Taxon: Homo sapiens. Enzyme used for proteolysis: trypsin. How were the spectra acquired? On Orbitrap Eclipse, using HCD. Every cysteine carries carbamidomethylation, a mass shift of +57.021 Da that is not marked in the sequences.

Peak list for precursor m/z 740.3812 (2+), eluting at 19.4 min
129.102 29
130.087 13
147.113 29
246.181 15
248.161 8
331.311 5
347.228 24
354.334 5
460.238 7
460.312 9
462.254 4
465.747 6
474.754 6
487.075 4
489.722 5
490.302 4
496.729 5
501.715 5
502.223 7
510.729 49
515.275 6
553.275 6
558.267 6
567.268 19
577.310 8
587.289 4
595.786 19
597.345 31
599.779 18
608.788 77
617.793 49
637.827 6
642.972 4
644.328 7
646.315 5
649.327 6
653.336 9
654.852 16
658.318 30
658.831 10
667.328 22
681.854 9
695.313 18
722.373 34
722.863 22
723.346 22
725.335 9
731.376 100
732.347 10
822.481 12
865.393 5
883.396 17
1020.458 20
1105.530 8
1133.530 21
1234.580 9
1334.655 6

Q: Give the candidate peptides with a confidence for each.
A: [+42.0106]-EDSQRPGAHLTVK
Reliability: 90%

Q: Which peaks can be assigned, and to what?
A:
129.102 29 y1-H2O
130.087 13 y1-NH3
147.113 29 y1
246.181 15 y2
248.161 8 none
331.311 5 none
347.228 24 y3
354.334 5 none
460.238 7 none
460.312 9 y4
462.254 4 none
465.747 6 none
474.754 6 none
487.075 4 none
489.722 5 none
490.302 4 none
496.729 5 none
501.715 5 b9-H2O^2
502.223 7 none
510.729 49 b9^2
515.275 6 none
553.275 6 none
558.267 6 b10-H2O^2
567.268 19 b10^2
577.310 8 int PGAHLT
587.289 4 none
595.786 19 none
597.345 31 y11^2
599.779 18 none
608.788 77 b11-H2O^2
617.793 49 b11^2
637.827 6 none
642.972 4 none
644.328 7 none
646.315 5 none
649.327 6 none
653.336 9 none
654.852 16 y12^2
658.318 30 b12-H2O^2
658.831 10 none
667.328 22 b12^2
681.854 9 none
695.313 18 none
722.373 34 none
722.863 22 none
723.346 22 none
725.335 9 none
731.376 100 precursor-H2O^2
732.347 10 none
822.481 12 y8
865.393 5 none
883.396 17 b8
1020.458 20 b9
1105.530 8 a10
1133.530 21 b10
1234.580 9 b11
1334.655 6 none

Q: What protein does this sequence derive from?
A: Heterogeneous nuclear ribonucleoprotein A1 (HNRNPA1, P09651), residues 93 to 105 (other genes whose proteins hold it: 1).

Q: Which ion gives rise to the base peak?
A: mz=731.376; ion=precursor-H2O^2; description=the whole peptide after loss of water

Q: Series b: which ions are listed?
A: b8, b9, b10, b11 and b12.